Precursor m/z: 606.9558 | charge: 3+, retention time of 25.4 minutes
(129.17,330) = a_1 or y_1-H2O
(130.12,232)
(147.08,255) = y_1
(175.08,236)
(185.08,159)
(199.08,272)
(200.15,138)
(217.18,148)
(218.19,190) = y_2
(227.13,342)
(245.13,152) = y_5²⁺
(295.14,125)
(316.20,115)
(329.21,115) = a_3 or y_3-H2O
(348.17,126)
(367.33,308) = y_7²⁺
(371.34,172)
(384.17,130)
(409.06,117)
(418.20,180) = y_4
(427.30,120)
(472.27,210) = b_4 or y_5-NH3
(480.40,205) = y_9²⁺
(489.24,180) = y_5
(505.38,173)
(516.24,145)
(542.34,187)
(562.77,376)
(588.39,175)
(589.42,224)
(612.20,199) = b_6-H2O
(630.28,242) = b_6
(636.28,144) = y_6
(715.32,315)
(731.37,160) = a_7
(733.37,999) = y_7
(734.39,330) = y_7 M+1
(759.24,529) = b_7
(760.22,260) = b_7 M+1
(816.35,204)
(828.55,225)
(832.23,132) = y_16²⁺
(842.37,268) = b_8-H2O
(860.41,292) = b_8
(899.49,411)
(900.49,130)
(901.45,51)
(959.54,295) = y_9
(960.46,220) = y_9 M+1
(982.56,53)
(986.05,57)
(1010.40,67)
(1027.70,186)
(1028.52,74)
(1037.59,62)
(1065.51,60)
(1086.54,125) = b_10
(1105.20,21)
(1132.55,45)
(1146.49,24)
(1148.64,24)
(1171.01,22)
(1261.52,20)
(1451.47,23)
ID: READGTETPEPFAAEAK (prob. 99%)
Modifications: none | Theoretical neutral mass: 1817.8432 Da | Mass error: +1.3 ppm | Matched intensity: 52% | Cleavages seen: 10 of 16 | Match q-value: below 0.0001

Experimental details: Species: Xenopus laevis. Recorded for this sample: material: egg extract; extract: biotinylated H3.3 N-terminal tail peptide pull-down, streptavidin beads. The protease here was trypsin. Run on Orbitrap Fusion, fragmented with HCD. MS2 resolution: low (0.5 m/z tolerance).